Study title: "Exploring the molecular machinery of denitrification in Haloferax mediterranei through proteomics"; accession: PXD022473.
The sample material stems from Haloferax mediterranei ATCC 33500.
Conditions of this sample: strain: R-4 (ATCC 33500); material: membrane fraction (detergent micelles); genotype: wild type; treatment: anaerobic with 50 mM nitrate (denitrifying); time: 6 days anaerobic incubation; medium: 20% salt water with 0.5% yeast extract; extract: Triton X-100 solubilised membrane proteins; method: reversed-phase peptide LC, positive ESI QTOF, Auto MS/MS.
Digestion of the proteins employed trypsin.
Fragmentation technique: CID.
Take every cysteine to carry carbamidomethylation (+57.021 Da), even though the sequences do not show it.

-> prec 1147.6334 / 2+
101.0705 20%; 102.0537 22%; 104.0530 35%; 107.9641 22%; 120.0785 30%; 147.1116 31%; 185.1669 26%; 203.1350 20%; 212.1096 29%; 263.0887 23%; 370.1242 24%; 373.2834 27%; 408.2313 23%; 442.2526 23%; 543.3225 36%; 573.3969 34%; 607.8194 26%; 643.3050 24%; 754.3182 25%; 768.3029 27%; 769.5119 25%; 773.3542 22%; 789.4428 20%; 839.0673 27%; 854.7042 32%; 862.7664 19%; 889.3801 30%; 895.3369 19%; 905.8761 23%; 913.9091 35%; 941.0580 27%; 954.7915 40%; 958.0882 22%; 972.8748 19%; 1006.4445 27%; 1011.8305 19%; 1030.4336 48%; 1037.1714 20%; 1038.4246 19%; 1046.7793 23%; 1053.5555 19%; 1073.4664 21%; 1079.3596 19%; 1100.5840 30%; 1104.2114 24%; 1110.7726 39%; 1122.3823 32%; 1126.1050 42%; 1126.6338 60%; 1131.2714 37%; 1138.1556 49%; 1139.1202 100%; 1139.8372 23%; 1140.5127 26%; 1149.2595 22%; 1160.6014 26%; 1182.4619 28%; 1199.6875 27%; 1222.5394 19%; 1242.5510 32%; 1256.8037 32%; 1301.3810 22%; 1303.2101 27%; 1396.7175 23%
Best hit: none found
Precursor neutral mass: 2293.252 Da